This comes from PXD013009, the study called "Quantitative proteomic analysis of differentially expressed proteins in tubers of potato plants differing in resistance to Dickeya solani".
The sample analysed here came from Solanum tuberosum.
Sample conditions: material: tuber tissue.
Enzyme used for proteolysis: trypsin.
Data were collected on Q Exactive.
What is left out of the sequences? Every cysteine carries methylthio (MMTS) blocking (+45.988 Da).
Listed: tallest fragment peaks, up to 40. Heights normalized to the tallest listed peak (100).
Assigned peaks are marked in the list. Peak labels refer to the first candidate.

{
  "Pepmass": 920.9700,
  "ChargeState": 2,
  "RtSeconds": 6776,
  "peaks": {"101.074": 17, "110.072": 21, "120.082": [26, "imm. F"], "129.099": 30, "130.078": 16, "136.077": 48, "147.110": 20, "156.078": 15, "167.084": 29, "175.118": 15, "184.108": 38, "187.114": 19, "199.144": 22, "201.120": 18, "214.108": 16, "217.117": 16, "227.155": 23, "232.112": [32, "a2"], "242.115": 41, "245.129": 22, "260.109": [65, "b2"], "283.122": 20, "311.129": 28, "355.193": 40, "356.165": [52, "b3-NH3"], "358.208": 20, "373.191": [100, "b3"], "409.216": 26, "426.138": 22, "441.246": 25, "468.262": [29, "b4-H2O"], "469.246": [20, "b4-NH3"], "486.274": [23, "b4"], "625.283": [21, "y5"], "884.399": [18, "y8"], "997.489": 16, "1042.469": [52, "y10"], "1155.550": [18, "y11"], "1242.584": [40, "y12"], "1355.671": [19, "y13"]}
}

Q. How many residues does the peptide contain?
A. It contains 17 residues.

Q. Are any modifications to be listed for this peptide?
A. No modifications to list.

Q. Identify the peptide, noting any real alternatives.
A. QMLLLSLGTGTTSEFDK [firm]

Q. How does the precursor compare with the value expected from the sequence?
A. The theoretical value, m/z 920.9717, yields a relative error of -1.8 ppm.

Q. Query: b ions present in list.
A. b2, b3 and b4.

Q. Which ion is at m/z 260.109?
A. m/z 260.109, ion b2, the first 2 residues (QM), charge 1+.

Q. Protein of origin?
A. Patatin-T5 (P15478), residues 252 to 268; the same sequence is also encoded elsewhere (other genes: 1).